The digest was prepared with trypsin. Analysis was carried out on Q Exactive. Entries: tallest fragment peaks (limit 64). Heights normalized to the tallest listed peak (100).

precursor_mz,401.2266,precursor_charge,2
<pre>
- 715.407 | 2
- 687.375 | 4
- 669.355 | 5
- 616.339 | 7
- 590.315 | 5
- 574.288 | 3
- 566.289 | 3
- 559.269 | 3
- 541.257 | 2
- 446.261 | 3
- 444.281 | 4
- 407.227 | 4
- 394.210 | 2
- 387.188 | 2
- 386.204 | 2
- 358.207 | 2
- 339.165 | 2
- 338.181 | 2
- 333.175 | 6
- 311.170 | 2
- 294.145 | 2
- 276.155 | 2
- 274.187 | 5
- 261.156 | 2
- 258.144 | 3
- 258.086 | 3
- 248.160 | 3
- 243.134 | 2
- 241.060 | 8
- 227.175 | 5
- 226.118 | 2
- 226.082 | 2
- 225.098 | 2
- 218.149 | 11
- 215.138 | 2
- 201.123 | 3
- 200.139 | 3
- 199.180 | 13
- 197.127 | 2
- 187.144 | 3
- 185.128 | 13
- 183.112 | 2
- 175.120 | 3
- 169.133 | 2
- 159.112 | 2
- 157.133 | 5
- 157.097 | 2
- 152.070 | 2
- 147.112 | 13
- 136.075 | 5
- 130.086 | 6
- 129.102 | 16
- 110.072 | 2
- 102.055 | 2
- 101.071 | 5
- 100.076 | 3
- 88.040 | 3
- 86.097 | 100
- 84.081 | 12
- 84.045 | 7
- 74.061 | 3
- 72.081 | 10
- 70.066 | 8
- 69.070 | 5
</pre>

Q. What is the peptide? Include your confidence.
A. QNLIDAK (almost certain)

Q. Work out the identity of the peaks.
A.
84.045: imm(Q-NH3)
84.081: imm(K-NH3)
86.097: imm(L/I)
88.040: imm(D)
101.071: a_1+
129.102: y_1-H2O+
130.086: y_1-NH3+
147.112: y_1+
199.180: int LI-CO
200.139: y_2-H2O+
201.123: y_2-NH3+
218.149: y_2+
225.098: b_2-H2O+
226.082: b_2-NH3+
227.175: int LI
333.175: y_3+
338.181: b_3-H2O+
339.165: b_3-NH3+
446.261: y_4+
566.289: b_5-H2O+

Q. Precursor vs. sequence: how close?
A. With a calculated m/z of 401.2269, the error comes to -0.7 ppm.

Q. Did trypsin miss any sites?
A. No.

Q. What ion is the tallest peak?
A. Peak at m/z 86.097, assigned imm(L/I): the immonium ion of leucine or isoleucine.